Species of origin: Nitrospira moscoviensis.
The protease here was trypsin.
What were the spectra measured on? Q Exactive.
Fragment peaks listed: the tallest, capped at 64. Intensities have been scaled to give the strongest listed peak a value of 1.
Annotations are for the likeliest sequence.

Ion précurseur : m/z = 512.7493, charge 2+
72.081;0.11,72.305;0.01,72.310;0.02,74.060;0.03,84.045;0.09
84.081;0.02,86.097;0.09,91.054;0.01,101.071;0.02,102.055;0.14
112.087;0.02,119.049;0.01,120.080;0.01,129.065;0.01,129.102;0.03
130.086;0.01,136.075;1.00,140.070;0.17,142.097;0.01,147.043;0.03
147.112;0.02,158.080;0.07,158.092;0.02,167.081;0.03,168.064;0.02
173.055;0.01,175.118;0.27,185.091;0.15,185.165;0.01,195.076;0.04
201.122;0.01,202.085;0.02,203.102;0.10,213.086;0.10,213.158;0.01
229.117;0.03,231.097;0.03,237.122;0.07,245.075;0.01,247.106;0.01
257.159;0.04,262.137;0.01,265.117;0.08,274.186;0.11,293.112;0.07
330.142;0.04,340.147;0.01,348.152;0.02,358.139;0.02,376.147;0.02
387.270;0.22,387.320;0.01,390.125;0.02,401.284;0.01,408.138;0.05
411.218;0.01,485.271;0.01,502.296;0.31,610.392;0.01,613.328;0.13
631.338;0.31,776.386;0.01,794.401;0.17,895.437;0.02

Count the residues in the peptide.
Length: 8 residues.

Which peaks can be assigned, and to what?
175.118	y1 +R
274.186	y2 +V
387.270	y3 +L
502.296	y4 +D
631.338	y5 +E
794.401	y6 +Y
231.097	b2 +ET
158.092	y1-NH3
257.159	y2-NH3
485.271	y4-NH3
613.328	y5-H2O
776.386	y6-H2O
213.086	b2-H2O
376.147	b3-H2O
102.055	a1
203.102	a2
185.165	internal LV-CO
201.122	internal DL-CO
213.158	internal LV
229.117	internal DL
237.122	internal TY-CO
245.075	internal ED
247.106	internal TY-H2O
265.117	internal TY
293.112	internal YE
390.125	internal YED-H2O
408.138	internal YED
72.081	immonium V
74.060	immonium T
84.045	immonium E-H2O
86.097	immonium L/I
112.087	immonium R-NH3
136.075	immonium Y

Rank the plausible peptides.
  ETYEDLVR, 0.99

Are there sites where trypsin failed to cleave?
Zero missed sites.

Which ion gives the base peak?
What appears at m/z 136.075 is immonium Y, namely the immonium ion of tyrosine.

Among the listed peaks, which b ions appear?
b2.